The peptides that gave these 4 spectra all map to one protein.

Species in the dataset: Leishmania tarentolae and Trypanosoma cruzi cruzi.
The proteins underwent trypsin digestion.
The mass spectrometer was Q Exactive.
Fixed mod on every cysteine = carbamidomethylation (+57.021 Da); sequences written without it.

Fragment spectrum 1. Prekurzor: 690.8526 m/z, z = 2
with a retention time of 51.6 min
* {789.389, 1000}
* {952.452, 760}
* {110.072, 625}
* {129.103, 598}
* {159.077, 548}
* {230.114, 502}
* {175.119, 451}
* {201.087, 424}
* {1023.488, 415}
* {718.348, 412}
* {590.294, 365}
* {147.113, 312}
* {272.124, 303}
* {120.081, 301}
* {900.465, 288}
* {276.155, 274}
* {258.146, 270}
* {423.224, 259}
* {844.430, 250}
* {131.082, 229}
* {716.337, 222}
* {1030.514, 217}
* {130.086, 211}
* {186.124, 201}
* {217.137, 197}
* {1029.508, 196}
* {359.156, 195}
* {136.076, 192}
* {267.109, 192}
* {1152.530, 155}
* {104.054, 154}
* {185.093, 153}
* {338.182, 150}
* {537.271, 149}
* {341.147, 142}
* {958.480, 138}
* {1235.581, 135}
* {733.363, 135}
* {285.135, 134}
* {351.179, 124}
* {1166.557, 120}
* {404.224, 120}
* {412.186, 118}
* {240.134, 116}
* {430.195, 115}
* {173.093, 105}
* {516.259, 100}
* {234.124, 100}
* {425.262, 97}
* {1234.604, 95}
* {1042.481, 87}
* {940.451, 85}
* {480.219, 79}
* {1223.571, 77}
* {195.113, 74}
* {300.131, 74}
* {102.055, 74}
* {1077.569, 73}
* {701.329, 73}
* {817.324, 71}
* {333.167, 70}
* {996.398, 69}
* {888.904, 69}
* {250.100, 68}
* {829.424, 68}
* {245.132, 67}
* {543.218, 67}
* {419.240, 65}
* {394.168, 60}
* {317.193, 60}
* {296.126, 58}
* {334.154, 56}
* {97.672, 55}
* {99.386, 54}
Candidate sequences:
* MLRDAEKNFEK | 0.99
Fragment assignments:
imm E 102.06
imm M 104.05
imm F 120.08
y1-H2O 129.10
y1-NH3 130.09
y1 147.11
a2 217.14
b2 245.13
y2-H2O 258.15
y2 276.16
y3 423.22
b4 516.26
y4 537.27
b6 716.34
b7 844.43
b8-H2O 940.45
b8 958.48
b10 1234.60
Probable second peptide in the scan: SAAEAYAQGESAAR, 2+, precursor 691.32. Ions: b2 159.08, y1 175.12, b3 230.11, y3 317.19, b4 359.16, y4 404.22, b5 430.20, y6 590.29, y7 718.35, y8 789.39, y9 952.45, y10 1023.49, y11 1152.53, y12 1223.57

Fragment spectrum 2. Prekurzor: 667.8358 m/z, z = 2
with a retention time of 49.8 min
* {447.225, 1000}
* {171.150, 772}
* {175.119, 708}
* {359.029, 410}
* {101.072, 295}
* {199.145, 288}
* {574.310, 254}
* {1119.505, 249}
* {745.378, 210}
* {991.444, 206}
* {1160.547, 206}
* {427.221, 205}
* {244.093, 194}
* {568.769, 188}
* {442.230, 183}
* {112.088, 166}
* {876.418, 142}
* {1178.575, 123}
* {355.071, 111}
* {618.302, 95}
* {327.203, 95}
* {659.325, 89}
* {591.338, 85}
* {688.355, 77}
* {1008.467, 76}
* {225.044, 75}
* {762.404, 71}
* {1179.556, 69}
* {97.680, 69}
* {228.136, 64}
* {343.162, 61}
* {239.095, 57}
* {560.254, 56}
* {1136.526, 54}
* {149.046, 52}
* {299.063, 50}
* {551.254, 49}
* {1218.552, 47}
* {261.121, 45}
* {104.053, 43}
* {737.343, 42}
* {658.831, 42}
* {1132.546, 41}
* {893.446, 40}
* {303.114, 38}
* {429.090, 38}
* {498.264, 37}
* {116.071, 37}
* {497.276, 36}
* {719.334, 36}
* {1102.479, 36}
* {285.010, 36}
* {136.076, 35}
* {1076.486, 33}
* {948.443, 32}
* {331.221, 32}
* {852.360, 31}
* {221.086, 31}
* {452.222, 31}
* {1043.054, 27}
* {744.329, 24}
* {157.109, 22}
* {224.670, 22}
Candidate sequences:
* VVQDMGNPYRR | 0.99
Fragment assignments:
imm Q 101.07
imm M 104.05
imm R-NH3 112.09
imm Y 136.08
y1-H2O 157.11
a2 171.15
y1 175.12
b2 199.15
internal-VQ 228.14
internal-QD 244.09
internal-MGN 303.11
b3 327.20
y2 331.22
internal-VQD 343.16
b4 442.23
y7(2+) 447.23
y9-NH3(2+) 560.25
y9(2+) 568.77
y4-NH3 574.31
y4 591.34
y10(2+) 618.30
p-H2O(2+) 658.83
p-NH3(2+) 659.33
y5-NH3 688.36
b7 744.33
y6-NH3 745.38
y6 762.40
y7-NH3 876.42
y7 893.45
y8-NH3 991.44
y8 1008.47
y9-NH3 1119.51
y9 1136.53
b10 1160.55

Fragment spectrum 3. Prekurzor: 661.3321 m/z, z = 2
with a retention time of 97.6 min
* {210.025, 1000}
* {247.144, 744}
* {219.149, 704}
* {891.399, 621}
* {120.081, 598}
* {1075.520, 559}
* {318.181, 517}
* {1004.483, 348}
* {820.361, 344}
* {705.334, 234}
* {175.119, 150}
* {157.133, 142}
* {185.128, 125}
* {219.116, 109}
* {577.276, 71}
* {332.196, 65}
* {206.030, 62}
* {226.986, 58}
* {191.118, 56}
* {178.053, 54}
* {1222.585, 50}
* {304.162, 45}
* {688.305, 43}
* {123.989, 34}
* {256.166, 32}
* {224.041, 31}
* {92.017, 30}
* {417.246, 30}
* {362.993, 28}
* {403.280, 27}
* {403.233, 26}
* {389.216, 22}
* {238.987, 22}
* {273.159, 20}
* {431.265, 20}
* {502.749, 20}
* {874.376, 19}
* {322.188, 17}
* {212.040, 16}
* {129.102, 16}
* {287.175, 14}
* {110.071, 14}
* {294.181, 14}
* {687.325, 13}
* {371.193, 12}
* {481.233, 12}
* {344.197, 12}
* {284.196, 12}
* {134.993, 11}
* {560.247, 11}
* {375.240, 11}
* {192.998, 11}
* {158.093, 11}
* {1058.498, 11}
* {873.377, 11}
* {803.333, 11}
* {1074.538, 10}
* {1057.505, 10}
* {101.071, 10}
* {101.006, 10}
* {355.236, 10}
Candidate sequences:
* VFALADQCLER | 0.99
Fragment assignments:
imm Q 101.07
imm F 120.08
internal-AL-CO 157.13
y1-NH3 158.09
y1 175.12
internal-AL 185.13
a2 219.15
b2 247.14
internal-ALA 256.17
y2 304.16
b3 318.18
internal-FAL 332.20
internal-ALAD 371.19
internal-FALA 403.23
y3 417.25
b4 431.27
y8(2+) 502.75
y4-NH3 560.25
y4 577.28
y5-H2O 687.33
y5-NH3 688.31
y5 705.33
y6-NH3 803.33
y6 820.36
y7-NH3 874.38
y7 891.40
y8 1004.48
y9-H2O 1057.51
y9-NH3 1058.50
y9 1075.52
y10 1222.59

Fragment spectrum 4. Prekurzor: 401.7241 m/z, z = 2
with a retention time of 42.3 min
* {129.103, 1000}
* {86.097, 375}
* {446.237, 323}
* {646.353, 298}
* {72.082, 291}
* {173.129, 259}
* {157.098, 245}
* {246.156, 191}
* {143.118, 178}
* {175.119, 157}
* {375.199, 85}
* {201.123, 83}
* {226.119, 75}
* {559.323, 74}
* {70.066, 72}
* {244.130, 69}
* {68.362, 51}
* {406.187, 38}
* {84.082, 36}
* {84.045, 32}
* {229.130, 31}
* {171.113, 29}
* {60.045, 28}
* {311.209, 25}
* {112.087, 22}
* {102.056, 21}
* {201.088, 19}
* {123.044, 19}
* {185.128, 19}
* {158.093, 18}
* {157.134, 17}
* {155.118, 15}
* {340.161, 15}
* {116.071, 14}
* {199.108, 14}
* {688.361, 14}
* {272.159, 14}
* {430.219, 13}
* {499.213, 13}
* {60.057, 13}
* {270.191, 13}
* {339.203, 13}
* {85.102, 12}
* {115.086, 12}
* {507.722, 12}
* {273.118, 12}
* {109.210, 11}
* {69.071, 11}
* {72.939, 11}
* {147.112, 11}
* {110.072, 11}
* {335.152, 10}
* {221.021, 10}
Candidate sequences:
* GVSLAEAR | 0.99
Fragment assignments:
imm S 60.05
imm V 72.08
imm E-H2O 84.05
imm L/I 86.10
imm E 102.06
imm R-NH3 112.09
a2 129.10
b2 157.10
internal-LA-CO 157.13
y1-NH3 158.09
internal-SL-CO 173.13
y1 175.12
internal-LA 185.13
internal-AE 201.09
internal-SL 201.12
b3-H2O 226.12
y2-NH3 229.13
b3 244.13
y2 246.16
internal-SLA 272.16
b4-H2O 339.20
y3 375.20
y4 446.24
y5 559.32
y6 646.35

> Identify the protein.
Uncharacterized protein (LtaPh_3026500, A0A640KMQ3, Leishmania tarentolae).

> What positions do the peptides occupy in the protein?
GVSLAEAR (146-153), VFALADQCLER (371-381), VVQDMGNPYRR (478-488), MLRDAEKNFEK (496-506).

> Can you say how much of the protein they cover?
covered=41; length=515 residues; coverage=8%